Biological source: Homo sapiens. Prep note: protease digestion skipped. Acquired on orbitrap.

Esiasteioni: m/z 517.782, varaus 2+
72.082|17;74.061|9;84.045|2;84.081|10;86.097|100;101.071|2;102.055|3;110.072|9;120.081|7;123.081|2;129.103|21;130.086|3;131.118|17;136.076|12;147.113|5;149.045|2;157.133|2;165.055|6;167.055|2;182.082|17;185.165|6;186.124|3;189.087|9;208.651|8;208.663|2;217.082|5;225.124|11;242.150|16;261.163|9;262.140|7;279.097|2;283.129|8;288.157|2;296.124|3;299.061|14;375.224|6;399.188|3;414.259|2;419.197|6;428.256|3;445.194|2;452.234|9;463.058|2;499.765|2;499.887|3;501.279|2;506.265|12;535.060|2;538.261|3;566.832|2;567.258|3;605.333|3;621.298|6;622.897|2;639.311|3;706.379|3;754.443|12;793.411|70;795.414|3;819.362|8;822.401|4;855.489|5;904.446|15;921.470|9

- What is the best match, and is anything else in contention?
  IQSTVMLDK
Conf.: confident, 99%

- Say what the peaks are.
  - imm. V, 72.082
- imm. T, 74.061
- imm. Q-17, 84.045
- imm. K-17, 84.081
- imm. L/I, 86.097
- imm. Q, 101.071
- y1-18, 129.103
- y1-17, 130.086
- y1, 147.113
- int(ST), 189.087
- b2-17, 225.124
- b2, 242.150
- y2, 262.140
- int(STV), 288.157
- y3, 375.224
- int(STVM), 419.197
- y8-18(2+), 452.234
- y4, 506.265
- y5, 605.333
- y6, 706.379
- y7, 793.411
- y8-17, 904.446
- y8, 921.470

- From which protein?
  Signal transducer and activator of transcription 1-alpha/beta (STAT1, P42224), residues 130 to 138.